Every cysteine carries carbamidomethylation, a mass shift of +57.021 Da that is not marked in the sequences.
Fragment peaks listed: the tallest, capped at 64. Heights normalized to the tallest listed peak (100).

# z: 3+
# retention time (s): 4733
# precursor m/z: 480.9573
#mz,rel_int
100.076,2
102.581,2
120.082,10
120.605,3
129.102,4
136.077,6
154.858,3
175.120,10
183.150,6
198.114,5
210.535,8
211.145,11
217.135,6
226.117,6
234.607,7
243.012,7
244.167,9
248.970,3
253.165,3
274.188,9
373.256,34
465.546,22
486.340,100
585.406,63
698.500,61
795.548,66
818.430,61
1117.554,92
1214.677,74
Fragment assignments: 175.120: y1 | 274.188: y2 | 373.256: y3 | 486.340: y4 | 585.406: y5 | 698.500: y6 | 795.548: y7 | 183.150: internal-PL-CO | 211.145: internal-PL | 120.082: immonium F
Peptide candidates:
1. ATTGPFAPLVIVVR	0.99
Molecular formula: C68H113N17O17
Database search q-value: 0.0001
Protein's organism: Chlamydomonas reinhardtii
Measured neutral mass: 1439.850 Da
Stretches of unproven order: A1-A7

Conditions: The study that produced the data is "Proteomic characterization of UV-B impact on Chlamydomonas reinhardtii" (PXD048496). Taxon: Chlamydomonas reinhardtii. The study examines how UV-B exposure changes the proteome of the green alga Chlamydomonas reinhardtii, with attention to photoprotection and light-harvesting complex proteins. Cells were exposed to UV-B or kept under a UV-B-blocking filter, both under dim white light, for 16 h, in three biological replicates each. Conditions of this sample: material: cells, membrane-enriched pellet; treatment: control (UV-B blocked); time: 16 h; medium: High Salt Medium. Proteins were subjected to digestion with trypsin. The instrument was Q Exactive HF.